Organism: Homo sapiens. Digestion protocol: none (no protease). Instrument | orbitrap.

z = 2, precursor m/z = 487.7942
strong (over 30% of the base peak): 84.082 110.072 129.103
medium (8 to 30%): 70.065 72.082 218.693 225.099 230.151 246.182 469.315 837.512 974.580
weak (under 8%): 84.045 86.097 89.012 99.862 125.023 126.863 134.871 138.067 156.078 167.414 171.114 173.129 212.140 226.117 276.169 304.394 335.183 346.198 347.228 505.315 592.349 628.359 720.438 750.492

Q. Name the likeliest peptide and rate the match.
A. HSKFKTKV
Estimated probability: 99%

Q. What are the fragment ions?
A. 246.18 [y2 +KV], 347.23 [y3 +T], 750.49 [y6 +KFK], 837.51 [y7 +S], 225.10 [b2 +HS], 628.36 [b5 +KFK], 335.18 [b3-H2O], 974.58 [p], 212.14 [internal KT-H2O], 230.15 [internal KT], 276.17 [internal KF], 505.32 [internal KFKT], 72.08 [imm V], 84.08 [imm K-NH3], 110.07 [imm H]

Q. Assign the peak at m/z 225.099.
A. m/z 225.099 represents b2, namely the first 2 residues (HS), charge 1+.

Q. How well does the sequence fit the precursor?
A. The calculated m/z is 487.7927, so the error is +3.0 ppm.